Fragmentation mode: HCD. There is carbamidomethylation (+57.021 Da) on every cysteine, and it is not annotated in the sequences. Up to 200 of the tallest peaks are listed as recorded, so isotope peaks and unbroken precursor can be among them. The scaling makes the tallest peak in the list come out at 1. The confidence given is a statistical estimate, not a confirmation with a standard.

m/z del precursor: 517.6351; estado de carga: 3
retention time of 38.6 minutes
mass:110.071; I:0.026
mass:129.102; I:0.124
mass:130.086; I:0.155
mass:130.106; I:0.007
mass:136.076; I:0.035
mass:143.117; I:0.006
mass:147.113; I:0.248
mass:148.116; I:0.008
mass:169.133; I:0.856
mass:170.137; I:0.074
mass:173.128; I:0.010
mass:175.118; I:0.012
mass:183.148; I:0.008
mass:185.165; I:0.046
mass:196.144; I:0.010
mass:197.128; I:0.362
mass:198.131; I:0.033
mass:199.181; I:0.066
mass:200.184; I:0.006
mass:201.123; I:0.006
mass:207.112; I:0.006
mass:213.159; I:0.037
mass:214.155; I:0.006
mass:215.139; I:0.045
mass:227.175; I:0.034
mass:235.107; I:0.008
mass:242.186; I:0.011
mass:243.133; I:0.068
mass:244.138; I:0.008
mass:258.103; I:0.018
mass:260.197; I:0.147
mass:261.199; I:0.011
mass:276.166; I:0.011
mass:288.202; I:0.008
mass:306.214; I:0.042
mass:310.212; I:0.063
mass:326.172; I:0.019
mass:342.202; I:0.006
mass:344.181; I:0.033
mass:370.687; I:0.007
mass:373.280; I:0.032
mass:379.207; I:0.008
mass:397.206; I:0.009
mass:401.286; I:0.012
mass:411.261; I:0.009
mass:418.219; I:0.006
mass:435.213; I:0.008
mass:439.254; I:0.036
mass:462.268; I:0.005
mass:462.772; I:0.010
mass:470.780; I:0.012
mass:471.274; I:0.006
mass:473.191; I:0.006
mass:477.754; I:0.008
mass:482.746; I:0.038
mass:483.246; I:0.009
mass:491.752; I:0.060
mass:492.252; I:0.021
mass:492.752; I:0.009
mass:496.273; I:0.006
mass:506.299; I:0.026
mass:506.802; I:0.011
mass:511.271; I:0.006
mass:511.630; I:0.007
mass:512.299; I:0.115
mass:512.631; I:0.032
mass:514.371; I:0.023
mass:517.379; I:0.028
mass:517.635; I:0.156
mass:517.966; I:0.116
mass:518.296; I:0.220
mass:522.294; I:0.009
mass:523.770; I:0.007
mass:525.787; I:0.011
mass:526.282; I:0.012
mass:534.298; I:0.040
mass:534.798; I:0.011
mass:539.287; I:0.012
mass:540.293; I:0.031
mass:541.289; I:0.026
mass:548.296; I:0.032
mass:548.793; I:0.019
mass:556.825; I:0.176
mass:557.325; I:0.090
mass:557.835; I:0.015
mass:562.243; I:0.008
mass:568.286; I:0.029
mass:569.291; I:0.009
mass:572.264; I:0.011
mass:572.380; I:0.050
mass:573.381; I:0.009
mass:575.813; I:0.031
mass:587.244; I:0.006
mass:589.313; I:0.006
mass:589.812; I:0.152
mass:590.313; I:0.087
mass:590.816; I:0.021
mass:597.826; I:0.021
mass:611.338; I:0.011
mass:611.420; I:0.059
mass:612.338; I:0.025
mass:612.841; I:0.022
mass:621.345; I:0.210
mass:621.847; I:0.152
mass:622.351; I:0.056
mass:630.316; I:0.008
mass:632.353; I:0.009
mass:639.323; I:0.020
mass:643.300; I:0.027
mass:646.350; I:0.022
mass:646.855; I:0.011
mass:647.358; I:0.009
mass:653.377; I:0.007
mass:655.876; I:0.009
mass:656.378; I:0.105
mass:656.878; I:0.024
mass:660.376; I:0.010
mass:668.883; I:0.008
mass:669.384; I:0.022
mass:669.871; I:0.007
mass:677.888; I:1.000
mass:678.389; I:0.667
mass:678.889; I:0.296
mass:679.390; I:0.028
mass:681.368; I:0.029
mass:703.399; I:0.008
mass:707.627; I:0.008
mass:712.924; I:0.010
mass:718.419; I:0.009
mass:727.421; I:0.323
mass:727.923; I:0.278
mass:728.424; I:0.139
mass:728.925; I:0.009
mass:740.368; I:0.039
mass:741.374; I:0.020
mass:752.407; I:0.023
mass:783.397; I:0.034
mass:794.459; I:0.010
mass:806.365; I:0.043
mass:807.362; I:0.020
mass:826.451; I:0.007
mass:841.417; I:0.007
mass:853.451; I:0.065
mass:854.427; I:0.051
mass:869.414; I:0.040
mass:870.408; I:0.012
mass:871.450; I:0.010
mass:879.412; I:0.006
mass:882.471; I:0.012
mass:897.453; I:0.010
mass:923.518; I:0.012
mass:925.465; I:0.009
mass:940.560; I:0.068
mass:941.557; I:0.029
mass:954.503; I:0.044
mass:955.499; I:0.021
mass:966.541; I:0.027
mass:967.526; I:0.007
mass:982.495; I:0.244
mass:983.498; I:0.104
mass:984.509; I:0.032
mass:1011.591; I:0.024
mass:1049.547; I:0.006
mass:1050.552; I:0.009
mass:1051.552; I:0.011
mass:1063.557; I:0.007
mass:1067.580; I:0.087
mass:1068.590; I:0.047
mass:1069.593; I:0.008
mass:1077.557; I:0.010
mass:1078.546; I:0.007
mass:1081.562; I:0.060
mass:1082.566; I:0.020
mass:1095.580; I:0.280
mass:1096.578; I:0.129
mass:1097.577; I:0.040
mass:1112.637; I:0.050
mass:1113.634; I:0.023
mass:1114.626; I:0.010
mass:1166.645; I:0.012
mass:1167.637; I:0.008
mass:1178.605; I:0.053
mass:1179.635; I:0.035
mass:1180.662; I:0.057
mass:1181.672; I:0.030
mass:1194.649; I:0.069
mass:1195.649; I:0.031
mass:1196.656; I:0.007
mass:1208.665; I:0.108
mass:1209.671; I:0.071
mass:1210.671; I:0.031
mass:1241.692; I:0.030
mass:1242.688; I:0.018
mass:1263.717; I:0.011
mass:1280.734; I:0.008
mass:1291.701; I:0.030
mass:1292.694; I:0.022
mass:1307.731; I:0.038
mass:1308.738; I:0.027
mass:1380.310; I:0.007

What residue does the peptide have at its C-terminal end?
It is lysine (K).

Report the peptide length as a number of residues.
Peptide length = 14 residues.

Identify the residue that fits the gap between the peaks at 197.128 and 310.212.
The gap amounts to 113.084; the matching residue is leucine or isoleucine (L/I) at residue mass 113.084.

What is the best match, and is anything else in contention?
PVLETAPRDAQLIK
Confidence: 0.99

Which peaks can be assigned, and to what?
129.10 = y1-H2O; 130.09 = y1-NH3; 130.11 = y1-H2O isotope; 147.11 = y1; 148.12 = y1 isotope; 169.13 = a2; 170.14 = a2 isotope; 185.17 = int VL-CO; 197.13 = b2; 198.13 = b2 isotope; 199.18 = int LI-CO; 200.18 = int LI-CO isotope; 213.16 = int VL; 215.14 = int LE-CO; 227.18 = int LI; 242.19 = y2-H2O; 243.13 = int LE; 244.14 = int LE isotope; 260.20 = y2; 261.20 = y2 isotope; 310.21 = b3; 326.17 = int LET-H2O; 342.20 = int VLE; 344.18 = int LET; 373.28 = y3; 411.26 = a4; 439.25 = b4; 462.27 = y8-NH3++; 470.78 = y8++; 506.30 = y9++; 506.80 = y9++ isotope; 511.63 = p-H2O+++; 517.64 = p+++; 517.97 = p+++ isotope; 522.29 = b5-H2O; 525.79 = b10++; 556.83 = y10++; 557.33 = y10++ isotope; 568.29 = int PRDAQ; 569.29 = int PRDAQ isotope; 572.38 = y5; 573.38 = y5 isotope; 589.81 = b11++; 590.31 = b11++ isotope; 590.82 = b11++ 2nd isotope; 611.34 = b6; 612.34 = y11-H2O++; 612.84 = y11-H2O++ isotope; 621.35 = y11++; 621.85 = y11++ isotope; 622.35 = y11++ 2nd isotope; 646.35 = b12++; 646.86 = b12++ isotope; 647.36 = b12++ 2nd isotope; 668.88 = y12-H2O++; 669.38 = y6-H2O; 677.89 = y12++; 678.39 = y12++ isotope; 678.89 = y12++ 2nd isotope; 679.39 = y12++ 3rd isotope; 681.37 = int PRDAQL; 718.42 = y13-H2O++; 727.42 = y13++; 727.92 = y13++ isotope; 728.42 = y13++ 2nd isotope; 728.93 = y13++ 3rd isotope; 923.52 = y8-NH3; 940.56 = y8; 941.56 = y8 isotope; 1011.59 = y9; 1050.55 = b10; 1051.55 = b10 isotope; 1112.64 = y10; 1113.63 = y10 isotope; 1178.61 = b11; 1241.69 = y11; 1242.69 = y11 isotope; 1291.70 = b12; 1292.69 = b12 isotope